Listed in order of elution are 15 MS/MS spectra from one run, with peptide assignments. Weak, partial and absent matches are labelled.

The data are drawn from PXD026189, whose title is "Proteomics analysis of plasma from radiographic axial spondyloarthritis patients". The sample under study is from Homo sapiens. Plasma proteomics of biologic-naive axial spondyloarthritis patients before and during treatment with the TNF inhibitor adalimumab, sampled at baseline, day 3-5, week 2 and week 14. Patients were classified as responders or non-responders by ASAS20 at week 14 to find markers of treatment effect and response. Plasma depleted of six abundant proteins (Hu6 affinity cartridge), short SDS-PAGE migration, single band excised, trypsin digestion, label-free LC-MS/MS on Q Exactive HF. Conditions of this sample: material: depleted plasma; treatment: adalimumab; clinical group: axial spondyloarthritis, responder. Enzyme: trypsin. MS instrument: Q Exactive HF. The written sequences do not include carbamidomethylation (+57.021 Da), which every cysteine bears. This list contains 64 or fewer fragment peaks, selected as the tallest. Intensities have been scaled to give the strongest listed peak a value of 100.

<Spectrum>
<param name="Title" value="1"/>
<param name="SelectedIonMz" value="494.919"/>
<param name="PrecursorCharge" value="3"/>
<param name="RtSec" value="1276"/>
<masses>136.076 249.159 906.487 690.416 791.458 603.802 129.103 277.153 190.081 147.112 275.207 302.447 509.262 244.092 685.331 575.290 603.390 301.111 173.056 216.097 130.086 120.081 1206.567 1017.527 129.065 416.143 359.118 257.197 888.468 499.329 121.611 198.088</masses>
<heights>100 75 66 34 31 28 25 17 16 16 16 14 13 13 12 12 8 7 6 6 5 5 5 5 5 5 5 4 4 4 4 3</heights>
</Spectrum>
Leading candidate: IYGN(+0.98)QDTSSQLKK (toss-up, 55%); or IYGNQ(+0.98)DTSSQLKK (toss-up, 40%)
Fragment assignments for the leading candidate:
y1-18	129.103
y1-17	130.086
Imm-Y	136.076
y1	147.112
internal-GN(+0.98)	173.056
internal-SQ-18	198.088
internal-SQ	216.097
internal-N(+0.98)Q	244.092
a2	249.159
y2-18	257.197
y2	275.207
b2	277.153
internal-GN(+0.98)Q	301.111
internal-N(+0.98)QD	359.118
internal-GN(+0.98)QD	416.143
y4-17	499.329
y9-17(2+)	509.262
y10(2+)	575.290
y5	603.390
y11(2+)	603.802
y12(2+)	685.331
y6	690.416
y7	791.458
y8-18	888.468
y8	906.487
y9-17	1017.527

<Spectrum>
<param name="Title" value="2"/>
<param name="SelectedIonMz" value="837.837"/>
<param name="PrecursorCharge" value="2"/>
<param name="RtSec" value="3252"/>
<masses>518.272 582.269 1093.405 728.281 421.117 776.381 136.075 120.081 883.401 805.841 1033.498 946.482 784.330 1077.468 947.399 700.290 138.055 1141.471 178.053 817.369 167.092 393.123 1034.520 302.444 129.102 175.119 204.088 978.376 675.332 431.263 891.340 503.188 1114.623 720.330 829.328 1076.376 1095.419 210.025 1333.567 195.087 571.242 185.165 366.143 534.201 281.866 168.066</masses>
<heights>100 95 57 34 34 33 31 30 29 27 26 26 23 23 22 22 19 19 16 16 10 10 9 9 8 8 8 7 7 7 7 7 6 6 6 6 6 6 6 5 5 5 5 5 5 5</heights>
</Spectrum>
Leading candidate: CN(-17.03)YLGHYSDPM(+15.99)YR (likely, 70%); or other (long shot, 30%)
Fragment assignments:
Imm-Y	136.075
internal-GH-28	167.092
y1	175.119
internal-GH	195.087
a3	393.123
b3	421.117
internal-HYSD	503.188
y4-64	518.272
b4	534.201
y9(2+)	571.242
y4	582.269
a6	700.290
y6-64	720.330
b6	728.281
y6	784.330
parent-64(2+)	805.841
parent-17(2+)	829.328
b7	891.340
y7	947.399
b8	978.376
b9-17	1076.376
y9-64	1077.468
b9	1093.405
y9	1141.471

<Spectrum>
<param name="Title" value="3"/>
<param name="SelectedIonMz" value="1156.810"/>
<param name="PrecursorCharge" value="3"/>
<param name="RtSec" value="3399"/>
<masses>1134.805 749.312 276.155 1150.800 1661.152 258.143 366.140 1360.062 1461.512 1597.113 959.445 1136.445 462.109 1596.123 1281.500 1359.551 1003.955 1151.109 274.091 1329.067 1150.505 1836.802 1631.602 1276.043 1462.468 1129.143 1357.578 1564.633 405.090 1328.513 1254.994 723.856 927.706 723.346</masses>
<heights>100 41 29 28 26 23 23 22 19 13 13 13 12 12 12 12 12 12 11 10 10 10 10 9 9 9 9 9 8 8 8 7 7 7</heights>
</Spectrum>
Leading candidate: CNMGYEYSER(+0.98)GDAVCTESGWRPLPSCEEK (long shot, 15%); or CNMGYEYSERGDAVCTESGWRPLPSCEEK with an M+1 precursor (long shot, 10%); or CNMGYEYSERGDAVCTESGWR(+0.98)PLPSCEEK (long shot, 5%); or other (likely, 70%)
Fragment assignments for the leading candidate:
y2-18	258.143
y2	276.155
y12(2+)	723.346
y6	749.312
y8	959.445
parent-18(3+)	1150.800
parent-17(3+)	1151.109
y22(2+)	1276.043
y23(2+)	1357.578
b27(2+)	1597.113

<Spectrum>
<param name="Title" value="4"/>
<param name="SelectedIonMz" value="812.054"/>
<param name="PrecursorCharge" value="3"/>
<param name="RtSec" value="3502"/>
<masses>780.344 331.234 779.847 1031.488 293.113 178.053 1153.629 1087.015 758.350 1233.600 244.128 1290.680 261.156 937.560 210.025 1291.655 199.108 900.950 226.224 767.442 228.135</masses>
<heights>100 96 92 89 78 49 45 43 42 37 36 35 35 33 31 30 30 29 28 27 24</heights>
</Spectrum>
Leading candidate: SGVQM(+15.99)NTN(+0.98)FFHESGLEAHVALK with an M+1 precursor (very likely, 85%); or other (long shot, 15%)
Calculated monoisotopic mass: 2432.1431 Da; Bonds covered: 7 of 21
Fragment assignments:
internal-VQ	228.135
b3	244.128
y3	331.234
y7	767.442
y16(2+)	900.950
y18(2+)	1031.488
y19-17(2+)	1087.015
y11	1153.629
y12	1290.680

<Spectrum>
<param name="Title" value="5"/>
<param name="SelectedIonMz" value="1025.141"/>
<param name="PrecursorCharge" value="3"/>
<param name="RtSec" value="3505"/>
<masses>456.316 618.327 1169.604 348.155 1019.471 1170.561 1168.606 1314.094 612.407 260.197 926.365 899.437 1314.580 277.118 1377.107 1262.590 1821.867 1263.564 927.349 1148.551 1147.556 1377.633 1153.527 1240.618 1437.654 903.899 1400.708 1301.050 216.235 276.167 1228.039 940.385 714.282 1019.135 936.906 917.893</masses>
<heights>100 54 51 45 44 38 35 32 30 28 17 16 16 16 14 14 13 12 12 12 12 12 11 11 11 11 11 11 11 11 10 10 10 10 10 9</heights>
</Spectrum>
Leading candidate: QALEEFQKEVSSCHCAPCQGN(+0.98)GVPVLK (toss-up, 50%); or QALEEFQKEVSSCHCAPCQ(+0.98)GNGVPVLK (long shot, 5%); or other (toss-up, 45%)
Fragment assignments for the leading candidate:
y2	260.197
y4	456.316
y6	612.407
parent-18(3+)	1019.135
parent-17(3+)	1019.471
y11	1169.604
y12	1240.618
b23-17(2+)	1301.050
y25(2+)	1437.654

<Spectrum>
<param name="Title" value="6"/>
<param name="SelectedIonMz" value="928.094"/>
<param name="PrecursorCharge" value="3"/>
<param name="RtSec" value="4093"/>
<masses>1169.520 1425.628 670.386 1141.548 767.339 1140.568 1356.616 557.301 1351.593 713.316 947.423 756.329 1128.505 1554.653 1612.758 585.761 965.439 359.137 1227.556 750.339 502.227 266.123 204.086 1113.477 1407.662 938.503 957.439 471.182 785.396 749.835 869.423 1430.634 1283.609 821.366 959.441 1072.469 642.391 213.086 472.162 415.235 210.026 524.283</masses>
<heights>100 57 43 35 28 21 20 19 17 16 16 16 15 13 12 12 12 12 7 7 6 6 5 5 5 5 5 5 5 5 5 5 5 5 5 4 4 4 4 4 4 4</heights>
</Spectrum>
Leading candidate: GRTLEIPGN(+0.98)SDPN(+0.98)M(+15.99)IPDGDFNSYVR (toss-up, 50%); or GRTLEIPGN(+0.98)SDPNM(+15.99)IPDGDFNSYVR with an M+1 precursor (long shot, 35%)
Fragment assignments for the leading candidate:
y4	524.283
b5	557.301
a6	642.391
b6	670.386
y6	785.396
y14(2+)	821.366
y8	957.439
y9	1072.469
y20(2+)	1113.477
b11	1141.548
y10	1169.520

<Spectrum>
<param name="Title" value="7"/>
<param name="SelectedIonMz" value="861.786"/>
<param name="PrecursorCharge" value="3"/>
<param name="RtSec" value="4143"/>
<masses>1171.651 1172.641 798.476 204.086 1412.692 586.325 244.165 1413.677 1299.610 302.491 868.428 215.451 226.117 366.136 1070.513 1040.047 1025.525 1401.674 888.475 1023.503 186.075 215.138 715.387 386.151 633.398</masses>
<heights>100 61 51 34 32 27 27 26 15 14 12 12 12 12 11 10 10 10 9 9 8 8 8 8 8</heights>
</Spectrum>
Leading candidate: SITCIHGVW(+15.99)TQLPQCVAIDKLK (toss-up, 40%); or other (toss-up, 60%)
Fragment assignments:
y10(2+)	586.325
b8	868.428
b9	1070.513
y10	1171.651
b11	1299.610
b12	1412.692

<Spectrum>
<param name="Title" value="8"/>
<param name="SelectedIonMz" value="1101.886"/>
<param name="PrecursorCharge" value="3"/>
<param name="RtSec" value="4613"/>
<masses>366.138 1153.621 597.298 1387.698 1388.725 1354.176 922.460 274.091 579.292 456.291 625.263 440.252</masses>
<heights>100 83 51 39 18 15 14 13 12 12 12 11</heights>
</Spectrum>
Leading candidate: SGTHTLPVESGDMKGSFALSFPVESDVAPIAR with an M+1 precursor (toss-up, 60%); or other (toss-up, 40%)
Fragment assignments:
y4	456.291
b6-18	579.292
b6	597.298
b9	922.460
y11	1153.621

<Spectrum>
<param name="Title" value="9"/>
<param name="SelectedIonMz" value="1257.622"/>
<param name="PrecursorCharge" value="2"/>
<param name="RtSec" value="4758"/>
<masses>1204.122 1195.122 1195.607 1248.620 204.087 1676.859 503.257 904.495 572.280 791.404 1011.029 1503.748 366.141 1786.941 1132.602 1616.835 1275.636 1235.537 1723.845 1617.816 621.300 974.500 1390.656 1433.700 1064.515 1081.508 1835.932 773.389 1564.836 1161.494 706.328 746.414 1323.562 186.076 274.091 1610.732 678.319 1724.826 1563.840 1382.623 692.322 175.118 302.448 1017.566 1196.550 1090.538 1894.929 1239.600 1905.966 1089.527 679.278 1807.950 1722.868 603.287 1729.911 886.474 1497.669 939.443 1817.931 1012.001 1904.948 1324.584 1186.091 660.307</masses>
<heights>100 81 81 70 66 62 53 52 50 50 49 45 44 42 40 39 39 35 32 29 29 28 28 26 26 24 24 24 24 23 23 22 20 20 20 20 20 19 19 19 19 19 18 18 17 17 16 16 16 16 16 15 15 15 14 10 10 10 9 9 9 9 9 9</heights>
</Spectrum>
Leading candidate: EVGTPHGIILDSVDAAFICP(+15.99)GSSR (likely, 65%); or other (long shot, 35%)
Fragment assignments:
y1	175.118
b6-18	603.287
b6	621.300
b7-18	660.307
b7	678.319
y6	679.278
b8-18	773.389
b8	791.404
b9-18	886.474
b9	904.495
y8	939.443
b10	1017.566
y20(2+)	1064.515
y10	1081.508
b11	1132.602
y11	1196.550
parent-18(2+)	1248.620
y13	1382.623
b14	1433.700
y14	1497.669
y15	1610.732
b17	1722.868
y16	1723.845
a18	1807.950
b18-18	1817.931
b18	1835.932

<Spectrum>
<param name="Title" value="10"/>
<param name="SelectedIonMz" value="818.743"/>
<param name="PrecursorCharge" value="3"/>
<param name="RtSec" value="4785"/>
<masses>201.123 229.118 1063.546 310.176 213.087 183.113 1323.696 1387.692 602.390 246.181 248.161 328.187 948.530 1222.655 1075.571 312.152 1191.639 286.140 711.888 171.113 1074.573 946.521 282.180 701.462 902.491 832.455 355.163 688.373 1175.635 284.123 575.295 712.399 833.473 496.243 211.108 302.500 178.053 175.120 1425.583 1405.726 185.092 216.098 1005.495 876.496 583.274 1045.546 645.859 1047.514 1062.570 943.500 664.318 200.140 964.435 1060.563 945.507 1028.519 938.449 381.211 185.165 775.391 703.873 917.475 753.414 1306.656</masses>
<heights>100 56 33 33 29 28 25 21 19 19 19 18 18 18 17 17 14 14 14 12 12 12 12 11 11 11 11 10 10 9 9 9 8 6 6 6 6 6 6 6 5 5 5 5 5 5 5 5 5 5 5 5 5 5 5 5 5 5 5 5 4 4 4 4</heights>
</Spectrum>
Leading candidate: EVVADSVWVDVKDSCM(+15.99)GTLVVK with an M+2 precursor (toss-up, 50%); or EVVADSVW(+15.99)VDVKDSCMGTLVVK with an M+2 precursor (long shot, 10%); or other (toss-up, 40%)
Fragment assignments for the leading candidate:
a2	201.123
b2-18	211.108
b2	229.118
y2	246.181
internal-VAD	286.140
b3-18	310.176
b3	328.187
b4-18	381.211
b5-18	496.243
b6-18	583.274
y14-17(2+)	775.391
y16-18(2+)	917.475

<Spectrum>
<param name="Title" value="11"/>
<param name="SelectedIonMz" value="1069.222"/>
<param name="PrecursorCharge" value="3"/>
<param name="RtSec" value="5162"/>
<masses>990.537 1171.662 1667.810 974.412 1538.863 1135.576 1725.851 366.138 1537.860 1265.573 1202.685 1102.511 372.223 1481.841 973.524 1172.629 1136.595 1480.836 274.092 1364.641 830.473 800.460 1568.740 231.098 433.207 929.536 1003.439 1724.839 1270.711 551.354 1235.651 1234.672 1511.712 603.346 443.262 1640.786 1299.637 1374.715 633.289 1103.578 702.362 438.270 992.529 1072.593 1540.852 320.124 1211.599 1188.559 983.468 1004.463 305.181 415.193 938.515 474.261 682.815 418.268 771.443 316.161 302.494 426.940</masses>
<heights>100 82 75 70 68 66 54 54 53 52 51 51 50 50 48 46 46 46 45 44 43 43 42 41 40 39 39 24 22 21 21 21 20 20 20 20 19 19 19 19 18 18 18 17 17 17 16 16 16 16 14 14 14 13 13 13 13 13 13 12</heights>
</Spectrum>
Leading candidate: NPREDYLDVYVFGVGPLVNQ(+0.98)VNINALASK (toss-up, 55%); or NPREDYLDVYVFGVGPLVN(+0.98)QVNINALASK (toss-up, 40%)
Fragment assignments for the leading candidate:
y3	305.181
y4	418.268
y6	603.346
b10(2+)	633.289
b11(2+)	682.815
y8	830.473
y9	929.536
b8	1003.439
b9	1102.511
y11	1172.629
b10	1265.573
b11	1364.641
y14	1481.841
b12	1511.712
y15	1538.863
b13	1568.740
b14	1667.810
b15	1724.839

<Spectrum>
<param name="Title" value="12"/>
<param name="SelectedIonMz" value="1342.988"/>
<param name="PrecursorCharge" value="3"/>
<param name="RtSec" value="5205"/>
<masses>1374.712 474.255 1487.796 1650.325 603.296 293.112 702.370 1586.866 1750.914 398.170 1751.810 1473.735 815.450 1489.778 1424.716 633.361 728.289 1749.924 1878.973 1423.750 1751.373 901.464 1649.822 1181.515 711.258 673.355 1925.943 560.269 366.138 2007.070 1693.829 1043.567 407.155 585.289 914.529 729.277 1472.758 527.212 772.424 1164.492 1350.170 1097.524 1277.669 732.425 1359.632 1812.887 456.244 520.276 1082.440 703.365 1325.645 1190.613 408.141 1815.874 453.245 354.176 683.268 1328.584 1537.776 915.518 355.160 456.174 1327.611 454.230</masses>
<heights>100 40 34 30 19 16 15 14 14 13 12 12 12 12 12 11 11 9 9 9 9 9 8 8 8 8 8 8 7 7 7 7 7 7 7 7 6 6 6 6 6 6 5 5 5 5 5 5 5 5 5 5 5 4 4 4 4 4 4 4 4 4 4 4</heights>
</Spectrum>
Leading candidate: AYYENSPQQ(+0.98)VFSTEFEVKEYVLPSFEVIVEPTEK (likely, 75%); or AYYENSPQ(+0.98)QVFSTEFEVKEYVLPSFEVIVEPTEK (long shot, 20%)
Fragment assignments for the leading candidate:
internal-YE	293.112
internal-PQQ(+0.98)	355.160
b3	398.170
internal-YEN	407.155
internal-PQQ(+0.98)V	454.230
internal-YYE	456.174
y4-18	456.244
y4	474.255
internal-VKEY	520.276
b4	527.212
internal-PSFEV	560.269
y5-18	585.289
y5	603.296
internal-PSFEVI	673.355
y6	702.370
b6-17	711.258
b6	728.289
y7	815.450
y8	914.529
y9	1043.567
b9	1082.440
b10-17	1164.492
b10	1181.515
y10	1190.613
y11	1277.669
b11	1328.584
y23(2+)	1350.170
y12	1374.712
y13	1487.796
y26(2+)	1537.776
y14	1586.866
y28(2+)	1650.325
y29(2+)	1693.829
y15	1749.924
y15 iso1	1750.914
y16	1878.973
y17	2007.070

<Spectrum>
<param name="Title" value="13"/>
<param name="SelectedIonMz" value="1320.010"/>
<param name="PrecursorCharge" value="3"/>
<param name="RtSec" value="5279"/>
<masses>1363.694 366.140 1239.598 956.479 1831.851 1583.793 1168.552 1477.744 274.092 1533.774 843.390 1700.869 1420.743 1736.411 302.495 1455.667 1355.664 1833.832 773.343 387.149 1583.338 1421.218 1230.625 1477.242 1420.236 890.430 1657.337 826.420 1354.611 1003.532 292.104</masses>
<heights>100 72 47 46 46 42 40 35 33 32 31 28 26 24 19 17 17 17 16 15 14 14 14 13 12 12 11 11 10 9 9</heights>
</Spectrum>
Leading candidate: VDDGVASFVLNLPSGVTVLEFNVKTDAPDLPEENQAR with an M+2 precursor (very likely, 90%)
Calculated monoisotopic mass: 3954.9851 Da; Bonds covered: 13 of 36
Fragment assignments:
b4	387.149
b8-18	773.343
y7	843.390
b9	890.430
y8	956.479
y10	1168.552
b12	1230.625
y11	1239.598
y12	1354.611
y25(2+)	1363.694
y26(2+)	1420.236
y26(2+) iso1	1420.743
y13	1455.667
y27(2+)	1477.242
y27(2+) iso1	1477.744
y28(2+)	1533.774
y29(2+)	1583.338
y14	1583.793

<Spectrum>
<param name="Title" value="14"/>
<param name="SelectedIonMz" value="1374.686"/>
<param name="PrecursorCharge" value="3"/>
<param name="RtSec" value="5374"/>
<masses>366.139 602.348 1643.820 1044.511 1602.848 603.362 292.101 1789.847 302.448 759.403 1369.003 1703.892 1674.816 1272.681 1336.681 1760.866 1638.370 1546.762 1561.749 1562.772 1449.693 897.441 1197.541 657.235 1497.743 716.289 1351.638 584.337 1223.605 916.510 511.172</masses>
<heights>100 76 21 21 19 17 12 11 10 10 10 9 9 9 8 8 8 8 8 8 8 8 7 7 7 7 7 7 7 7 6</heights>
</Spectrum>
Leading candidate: N(+0.98)NNEKDMALTAFVLISLQEAKDICEEQVNSLPGSITK with an M+1 precursor (long shot, 25%); or N(+0.98)NNEKDMALTAFVLISLQ(+0.98)EAKDICEEQVNSLPGSITK (long shot, 20%); or NN(+0.98)NEKDMALTAFVLISLQ(+0.98)EAKDICEEQVNSLPGSITK (long shot, 15%); or NNN(+0.98)EKDMALTAFVLISLQ(+0.98)EAKDICEEQVNSLPGSITK (long shot, 15%); or other (long shot, 25%)
Fragment assignments for the leading candidate:
y6-18	584.337
y6	602.348
b6	716.289
y9	916.510
y22(2+)	1223.605
y12	1272.681
y24(2+)	1336.681
b24-18(2+)	1351.638
b13	1449.693
y14	1561.749
b14	1562.772
y15	1674.816
y32(2+)	1760.866
y16	1789.847

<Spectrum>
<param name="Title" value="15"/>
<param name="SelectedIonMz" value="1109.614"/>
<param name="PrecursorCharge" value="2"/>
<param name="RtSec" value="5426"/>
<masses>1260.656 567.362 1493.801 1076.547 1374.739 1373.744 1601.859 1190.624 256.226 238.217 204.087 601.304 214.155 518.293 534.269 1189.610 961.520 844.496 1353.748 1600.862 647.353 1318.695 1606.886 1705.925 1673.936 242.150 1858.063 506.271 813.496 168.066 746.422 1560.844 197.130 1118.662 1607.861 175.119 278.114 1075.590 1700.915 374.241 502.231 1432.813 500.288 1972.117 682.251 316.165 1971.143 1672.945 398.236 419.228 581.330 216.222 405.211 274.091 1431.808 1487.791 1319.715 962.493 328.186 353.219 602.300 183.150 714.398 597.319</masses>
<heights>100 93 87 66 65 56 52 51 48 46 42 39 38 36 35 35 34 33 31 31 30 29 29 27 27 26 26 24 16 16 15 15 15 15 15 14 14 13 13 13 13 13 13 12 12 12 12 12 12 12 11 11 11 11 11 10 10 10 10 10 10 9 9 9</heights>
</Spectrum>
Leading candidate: VFSLAVN(+0.98)LIAIDSQVLCGAVK (toss-up, 60%); or VFSLAVNLIAIDSQVLCGAVK with an M+1 precursor (long shot, 5%); or other (long shot, 35%)
Fragment assignments for the leading candidate:
b3-18	316.165
internal-VN(+0.98)L	328.186
y4	374.241
internal-FSLA	419.228
b5-18	500.288
b5	518.293
y5	534.269
y6	647.353
y7	746.422
y9	961.520
y10	1076.547
y11	1189.610
y12	1260.656
y13	1373.744
y13 iso1	1374.739
y15	1601.859
y16	1700.915
y19	1972.117